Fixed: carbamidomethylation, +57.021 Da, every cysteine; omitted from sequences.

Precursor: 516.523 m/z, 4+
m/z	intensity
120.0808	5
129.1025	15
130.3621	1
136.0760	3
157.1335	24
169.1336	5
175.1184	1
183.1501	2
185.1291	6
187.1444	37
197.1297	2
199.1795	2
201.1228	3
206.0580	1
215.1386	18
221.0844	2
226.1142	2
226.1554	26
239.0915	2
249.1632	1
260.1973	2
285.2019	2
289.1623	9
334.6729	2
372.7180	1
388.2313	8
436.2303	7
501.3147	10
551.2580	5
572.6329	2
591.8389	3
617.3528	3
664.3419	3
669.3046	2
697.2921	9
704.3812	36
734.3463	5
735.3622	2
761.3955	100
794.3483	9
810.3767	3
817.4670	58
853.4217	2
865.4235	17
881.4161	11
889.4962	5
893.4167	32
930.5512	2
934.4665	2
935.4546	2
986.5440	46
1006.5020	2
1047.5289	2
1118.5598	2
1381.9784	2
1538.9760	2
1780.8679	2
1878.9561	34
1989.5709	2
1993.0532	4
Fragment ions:
175.12 y1 +R
289.16 y2 +N
436.23 y3 +F
551.26 y4 +D
664.34 y5 +I
761.40 y6 +P
889.50 y7 +K
986.54 y8 +P
591.84 y10(2+) +PV
572.63 y14(3+)
1878.96 y15 +Y
185.13 b2 +AL
734.35 b6
881.42 b7 +F
157.13 a2
853.42 a7
169.13 int. PV-28
197.13 int. PV
226.16 int. PK
120.08 Imm-F
136.08 Imm-Y
Candidates, best first: {"ALYDRDFPVPKPIDFNR": 0.99}
Formula: C96H143N25O26
Intensity explained: 50%
Bond coverage: 12 of 16

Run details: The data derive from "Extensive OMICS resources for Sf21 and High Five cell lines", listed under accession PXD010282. The study's record names Spodoptera frugiperda and Trichoplusia ni. Experimental condition: strain: High Five; material: cells; extract: tryptic peptides, high pH reversed-phase prefractionated; method: MaxQuant Andromeda peak list, HCD FTMS. Digested with trypsin. The peak lists were processed by MaxQuant, which moves fragments of known charge to their 1+ m/z.